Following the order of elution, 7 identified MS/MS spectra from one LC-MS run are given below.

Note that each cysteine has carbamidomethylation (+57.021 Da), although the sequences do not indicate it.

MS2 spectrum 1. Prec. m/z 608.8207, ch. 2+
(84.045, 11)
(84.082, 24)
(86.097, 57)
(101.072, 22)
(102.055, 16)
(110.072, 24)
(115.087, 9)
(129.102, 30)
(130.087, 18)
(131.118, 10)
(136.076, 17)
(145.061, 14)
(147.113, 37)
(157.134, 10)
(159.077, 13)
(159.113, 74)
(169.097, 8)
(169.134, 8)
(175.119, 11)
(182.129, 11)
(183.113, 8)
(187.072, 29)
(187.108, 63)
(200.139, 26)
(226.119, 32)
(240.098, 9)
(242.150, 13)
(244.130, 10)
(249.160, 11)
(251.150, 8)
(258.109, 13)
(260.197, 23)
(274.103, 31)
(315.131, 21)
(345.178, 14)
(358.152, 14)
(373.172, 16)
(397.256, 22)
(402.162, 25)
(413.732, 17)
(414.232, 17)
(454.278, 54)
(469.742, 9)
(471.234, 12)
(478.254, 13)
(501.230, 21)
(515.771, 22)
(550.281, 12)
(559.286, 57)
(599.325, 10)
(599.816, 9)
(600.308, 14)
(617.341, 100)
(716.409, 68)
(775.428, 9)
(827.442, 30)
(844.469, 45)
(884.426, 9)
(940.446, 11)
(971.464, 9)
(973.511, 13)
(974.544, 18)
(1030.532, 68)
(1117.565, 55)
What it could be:
  VSGEQVYGHLK: 0.99
PTMs: none
Calculated mass: 1215.6248 Da
Ions assigned: y1 = 147.113, y2 = 260.197, y3 = 397.256, y4 = 454.278, y5 = 617.341, y6 = 716.409, y7 = 844.469, y8 = 973.511, y9 = 1030.532, y9^2 = 515.771, y10 = 1117.565, y10^2 = 559.286, b2 = 187.108, b3 = 244.130, b4 = 373.172, b5 = 501.230, y1-H2O = 129.102, y1-NH3 = 130.087, y7-NH3 = 827.442, y8-H2O^2 = 478.254, y10-H2O^2 = 550.281, b2-H2O = 169.097, b3-H2O = 226.119, a2 = 159.113, a4 = 345.178, p-H2O^2 = 599.816, int. SG = 145.061, int. GE-CO = 159.077, int. GE = 187.072, int. EQ-H2O = 240.098, int. HL = 251.150, int. EQ = 258.109, int. SGE = 274.103, int. GEQ = 315.131, int. YGH = 358.152, int. SGEQ = 402.162, int. YGHL = 471.234, imm(E-H2O) = 84.045, imm(K-NH3) = 84.082, imm(L/I) = 86.097, imm(Q) = 101.072, imm(E) = 102.055, imm(H) = 110.072, imm(Y) = 136.076, p-H2O^2 13C = 600.308

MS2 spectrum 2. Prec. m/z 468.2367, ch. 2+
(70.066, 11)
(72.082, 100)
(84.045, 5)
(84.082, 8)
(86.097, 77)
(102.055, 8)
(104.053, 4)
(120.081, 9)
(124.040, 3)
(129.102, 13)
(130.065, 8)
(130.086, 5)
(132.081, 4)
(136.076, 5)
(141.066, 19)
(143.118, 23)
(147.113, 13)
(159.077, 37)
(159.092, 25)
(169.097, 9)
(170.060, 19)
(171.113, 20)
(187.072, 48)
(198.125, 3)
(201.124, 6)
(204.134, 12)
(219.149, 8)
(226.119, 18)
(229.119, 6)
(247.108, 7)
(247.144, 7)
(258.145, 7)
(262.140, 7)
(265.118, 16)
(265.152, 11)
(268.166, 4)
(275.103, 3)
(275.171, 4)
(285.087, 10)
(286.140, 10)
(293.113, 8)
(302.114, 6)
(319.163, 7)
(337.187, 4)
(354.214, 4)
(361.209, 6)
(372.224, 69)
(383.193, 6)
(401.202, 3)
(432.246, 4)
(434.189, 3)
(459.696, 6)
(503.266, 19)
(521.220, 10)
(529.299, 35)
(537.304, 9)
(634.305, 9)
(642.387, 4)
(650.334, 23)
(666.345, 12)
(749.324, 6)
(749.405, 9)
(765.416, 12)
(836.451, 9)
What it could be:
  GEVFMPQK: 0.99
PTMs: none
Calculated mass: 934.4582 Da
Ions assigned: y1 = 147.113, y2 = 275.171, y3 = 372.224, y4 = 503.266, y5 = 650.334, y6 = 749.405, b2 = 187.072, b3 = 286.140, y1-H2O = 129.102, y1-NH3 = 130.086, y3-H2O = 354.214, a2 = 159.077, a3 = 258.145, int. PQ-CO = 198.125, int. EV-CO = 201.124, int. VF-CO = 219.149, int. PQ = 226.119, int. EV = 229.119, int. VF = 247.144, imm(P) = 70.066, imm(V) = 72.082, imm(E-H2O) = 84.045, imm(K-NH3) = 84.082, imm(E) = 102.055, imm(M) = 104.053, imm(F) = 120.081
Likely also present: WDISDDGK/2 at m/z 468.21, with y2 = 204.134, b2 = 302.114, y3 = 319.163, y4 = 434.189, y5 = 521.220, y6 = 634.305, y7 = 749.324

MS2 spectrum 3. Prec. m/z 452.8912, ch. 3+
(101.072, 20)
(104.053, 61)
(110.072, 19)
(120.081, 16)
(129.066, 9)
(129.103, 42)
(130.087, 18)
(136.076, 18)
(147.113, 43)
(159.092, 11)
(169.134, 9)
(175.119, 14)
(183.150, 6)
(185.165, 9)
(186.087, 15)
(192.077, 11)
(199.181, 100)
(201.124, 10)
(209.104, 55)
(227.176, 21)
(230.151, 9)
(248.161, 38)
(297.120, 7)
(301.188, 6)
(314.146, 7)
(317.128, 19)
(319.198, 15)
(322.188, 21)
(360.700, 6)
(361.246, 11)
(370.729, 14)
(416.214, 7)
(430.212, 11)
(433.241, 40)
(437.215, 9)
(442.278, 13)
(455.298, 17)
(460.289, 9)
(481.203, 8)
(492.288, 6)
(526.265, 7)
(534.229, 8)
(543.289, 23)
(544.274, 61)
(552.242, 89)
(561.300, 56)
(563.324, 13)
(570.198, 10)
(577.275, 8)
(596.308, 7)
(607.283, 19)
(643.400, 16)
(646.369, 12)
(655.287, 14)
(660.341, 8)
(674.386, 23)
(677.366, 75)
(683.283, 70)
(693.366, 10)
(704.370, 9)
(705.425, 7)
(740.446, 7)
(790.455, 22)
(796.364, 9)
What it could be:
  AHIDDMLQNATK: 0.99
PTMs: none
Calculated mass: 1355.6503 Da
Ions assigned: y1 = 147.113, y2 = 248.161, y3 = 319.198, y4 = 433.241, y5 = 561.300, y6 = 674.386, b2 = 209.104, b3 = 322.188, b4 = 437.215, b5 = 552.242, b6 = 683.283, b7 = 796.364, y1-H2O = 129.103, y1-NH3 = 130.087, y2-H2O = 230.151, y3-H2O = 301.188, y4-NH3 = 416.214, y5-H2O = 543.289, y5-NH3 = 544.274, b5-H2O = 534.229, a6 = 655.287, int. NA = 186.087, int. QNA = 314.146, int. HIDD = 481.203, imm(Q) = 101.072, imm(M) = 104.053, imm(H) = 110.072

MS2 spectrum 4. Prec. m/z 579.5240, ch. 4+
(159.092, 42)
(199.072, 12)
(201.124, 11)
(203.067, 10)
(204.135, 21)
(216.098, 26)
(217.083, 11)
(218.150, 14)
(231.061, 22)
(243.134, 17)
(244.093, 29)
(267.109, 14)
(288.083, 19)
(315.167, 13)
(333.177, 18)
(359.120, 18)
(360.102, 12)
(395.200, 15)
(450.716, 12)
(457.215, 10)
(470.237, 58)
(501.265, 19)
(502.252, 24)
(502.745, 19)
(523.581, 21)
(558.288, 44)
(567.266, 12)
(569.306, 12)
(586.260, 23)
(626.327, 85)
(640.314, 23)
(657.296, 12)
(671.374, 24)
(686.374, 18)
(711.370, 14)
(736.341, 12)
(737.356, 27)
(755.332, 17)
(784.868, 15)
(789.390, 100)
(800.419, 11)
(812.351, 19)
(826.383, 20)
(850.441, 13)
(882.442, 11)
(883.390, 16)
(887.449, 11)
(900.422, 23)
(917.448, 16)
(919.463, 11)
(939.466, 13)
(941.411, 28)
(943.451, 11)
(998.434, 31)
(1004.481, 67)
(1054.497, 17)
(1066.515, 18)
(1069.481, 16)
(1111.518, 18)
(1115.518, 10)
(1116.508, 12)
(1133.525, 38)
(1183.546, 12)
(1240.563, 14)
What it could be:
  AGDDAARPEWLESQYGVHEGK: 0.99
PTMs: none
Calculated mass: 2314.0614 Da
Ions assigned: y2 = 204.135, y3 = 333.177, y4 = 470.237, y5 = 569.306, y6 = 626.327, y7 = 789.390, y7^2 = 395.200, y8 = 917.448, y9 = 1004.481, y9^2 = 502.745, y10 = 1133.525, y10^2 = 567.266, b3 = 244.093, b4 = 359.120, b7 = 657.296, b9 = 883.390, b10 = 1069.481, y3-H2O = 315.167, y8-NH3 = 900.422, y8-NH3^2 = 450.716, y10-H2O = 1115.518, b8-H2O = 736.341, b14-NH3^2 = 755.332, a3 = 216.098, int. ES-H2O = 199.072, int. DD-CO = 203.067, int. ES = 217.083, int. DD = 231.061, int. LE = 243.134, int. HE = 267.109, int. GDD = 288.083, int. YGVH = 457.215, imm(W) = 159.092, y10-H2O 13C = 1116.508

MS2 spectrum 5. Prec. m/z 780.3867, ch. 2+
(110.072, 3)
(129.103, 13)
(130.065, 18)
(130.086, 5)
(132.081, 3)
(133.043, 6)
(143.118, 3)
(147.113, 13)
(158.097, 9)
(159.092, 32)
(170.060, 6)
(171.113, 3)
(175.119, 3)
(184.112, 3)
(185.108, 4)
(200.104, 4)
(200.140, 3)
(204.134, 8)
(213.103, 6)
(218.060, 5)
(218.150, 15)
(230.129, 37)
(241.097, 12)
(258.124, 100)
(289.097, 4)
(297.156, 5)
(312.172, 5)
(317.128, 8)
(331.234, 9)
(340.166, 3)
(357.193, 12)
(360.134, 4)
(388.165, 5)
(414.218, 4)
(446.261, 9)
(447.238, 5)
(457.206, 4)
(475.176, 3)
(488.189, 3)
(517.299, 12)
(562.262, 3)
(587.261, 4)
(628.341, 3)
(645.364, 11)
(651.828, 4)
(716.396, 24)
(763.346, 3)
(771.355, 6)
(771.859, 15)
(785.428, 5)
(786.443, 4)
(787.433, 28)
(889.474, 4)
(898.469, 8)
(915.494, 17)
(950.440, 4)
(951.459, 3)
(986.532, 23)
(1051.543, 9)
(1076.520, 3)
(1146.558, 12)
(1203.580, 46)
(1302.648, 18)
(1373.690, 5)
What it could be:
  WAVGCAQAAQADIAK: 0.99
PTMs: only the fixed ones
Calculated mass: 1558.7562 Da
Ions assigned: y1 = 147.113, y2 = 218.150, y3 = 331.234, y4 = 446.261, y5 = 517.299, y6 = 645.364, y7 = 716.396, y8 = 787.433, y9 = 915.494, y10 = 986.532, y11 = 1146.558, y12 = 1203.580, y13 = 1302.648, y13^2 = 651.828, y14 = 1373.690, b2 = 258.124, b3 = 357.193, b4 = 414.218, y1-H2O = 129.103, y1-NH3 = 130.086, y2-H2O = 200.140, y9-NH3 = 898.469, a2 = 230.129, int. AV-CO = 143.118, int. AV = 171.113, int. AQ = 200.104, int. GC = 218.060, int. GCA = 289.097, int. VGC = 317.128, int. CAQ = 360.134, int. AVGC = 388.165, imm(C(cam)) = 133.043, imm(W) = 159.092

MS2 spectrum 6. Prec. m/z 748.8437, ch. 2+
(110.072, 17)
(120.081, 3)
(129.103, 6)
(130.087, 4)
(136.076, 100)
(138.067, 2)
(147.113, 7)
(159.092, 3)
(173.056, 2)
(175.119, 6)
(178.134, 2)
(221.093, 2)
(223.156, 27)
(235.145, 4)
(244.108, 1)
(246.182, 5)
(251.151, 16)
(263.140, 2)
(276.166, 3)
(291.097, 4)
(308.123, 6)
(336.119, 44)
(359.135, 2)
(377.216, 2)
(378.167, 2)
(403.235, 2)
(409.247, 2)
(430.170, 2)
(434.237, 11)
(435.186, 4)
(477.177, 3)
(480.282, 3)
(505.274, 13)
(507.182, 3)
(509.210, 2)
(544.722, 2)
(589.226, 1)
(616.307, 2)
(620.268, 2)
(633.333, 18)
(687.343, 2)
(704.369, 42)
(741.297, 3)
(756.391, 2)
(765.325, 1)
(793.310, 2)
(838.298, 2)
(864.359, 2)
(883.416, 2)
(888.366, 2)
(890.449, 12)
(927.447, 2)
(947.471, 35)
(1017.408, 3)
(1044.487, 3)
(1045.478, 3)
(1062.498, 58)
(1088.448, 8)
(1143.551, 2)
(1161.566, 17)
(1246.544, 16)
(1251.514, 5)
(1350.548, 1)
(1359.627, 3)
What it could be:
  HIGGCTDFEAYVK: 0.95
PTMs: only the fixed ones
Calculated mass: 1495.6766 Da
Ions assigned: y1 = 147.113, y2 = 246.182, y3 = 409.247, y4 = 480.282, y6 = 756.391, y11 = 1246.544, y12 = 1359.627, b2 = 251.151, b7 = 741.297, b8 = 888.366, b9 = 1017.408, b9^2 = 509.210, b10 = 1088.448, b10^2 = 544.722, b11 = 1251.514, y1-H2O = 129.103, y1-NH3 = 130.087, a2 = 223.156, int. YV-CO = 235.145, int. YV = 263.140, imm(H) = 110.072, imm(F) = 120.081, imm(Y) = 136.076
Likely also present: DGYVDGWAQAGTTR/2 at m/z 748.84, with b2 = 173.056, y1 = 175.119, y2 = 276.166, b3 = 336.119, y3 = 377.216, y4 = 434.237, b4 = 435.186, y5 = 505.274, y6 = 633.333, y7 = 704.369, b7 = 793.310, b8 = 864.359, y8 = 890.449, y9 = 947.471, y10 = 1062.498, y11 = 1161.566

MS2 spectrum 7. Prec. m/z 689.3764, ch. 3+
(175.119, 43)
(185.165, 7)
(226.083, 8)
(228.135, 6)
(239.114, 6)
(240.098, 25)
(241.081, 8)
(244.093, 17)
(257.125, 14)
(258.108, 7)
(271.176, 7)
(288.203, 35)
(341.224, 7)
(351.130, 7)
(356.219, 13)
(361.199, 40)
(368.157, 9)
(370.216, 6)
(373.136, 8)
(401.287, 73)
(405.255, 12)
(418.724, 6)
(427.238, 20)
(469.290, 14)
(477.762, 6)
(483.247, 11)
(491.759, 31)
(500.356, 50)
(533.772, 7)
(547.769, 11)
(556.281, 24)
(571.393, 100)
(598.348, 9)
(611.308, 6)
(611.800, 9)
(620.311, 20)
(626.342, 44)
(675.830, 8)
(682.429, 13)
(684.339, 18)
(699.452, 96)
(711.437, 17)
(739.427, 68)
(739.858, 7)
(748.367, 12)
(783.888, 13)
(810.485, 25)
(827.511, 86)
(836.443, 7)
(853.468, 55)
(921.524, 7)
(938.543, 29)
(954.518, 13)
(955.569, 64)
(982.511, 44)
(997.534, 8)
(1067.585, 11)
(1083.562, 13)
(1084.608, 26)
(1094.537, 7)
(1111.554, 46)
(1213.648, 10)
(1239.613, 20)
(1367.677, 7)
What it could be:
  FGRPPALNEEQQQAVIIR: 0.99
PTMs: none
Calculated mass: 2065.1069 Da
Ions assigned: y1 = 175.119, y2 = 288.203, y3 = 401.287, y4 = 500.356, y5 = 571.393, y6 = 699.452, y7 = 827.511, y8 = 955.569, y9 = 1084.608, y10 = 1213.648, b3 = 361.199, b6 = 626.342, b7 = 739.427, b7^2 = 370.216, b8 = 853.468, b8^2 = 427.238, b9 = 982.511, b9^2 = 491.759, b10 = 1111.554, b10^2 = 556.281, b11 = 1239.613, b11^2 = 620.311, b12 = 1367.677, b12^2 = 684.339, b13^2 = 748.367, b14^2 = 783.888, y2-NH3 = 271.176, y6-NH3 = 682.429, y7-NH3 = 810.485, y8-NH3 = 938.543, y9-NH3 = 1067.585, b8-NH3 = 836.443, b8-NH3^2 = 418.724, b9-NH3^2 = 483.247, b10-NH3 = 1094.537, b10-NH3^2 = 547.769, b11-H2O^2 = 611.308, b11-NH3^2 = 611.800, b12-NH3^2 = 675.830, b13-NH3^2 = 739.858, a6 = 598.348, a7 = 711.437, a9 = 954.518, a10 = 1083.562, int. NE-H2O = 226.083, int. LN = 228.135, int. EQ-H2O = 240.098, int. NE = 244.093, int. QQ = 257.125, int. EQ = 258.108, int. NEE = 373.136

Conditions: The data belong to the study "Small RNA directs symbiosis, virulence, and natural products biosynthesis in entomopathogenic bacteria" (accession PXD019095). Source organism: Photorhabdus laumondii. The proteins were cleaved with trypsin. The spectra were recorded on Q Exactive.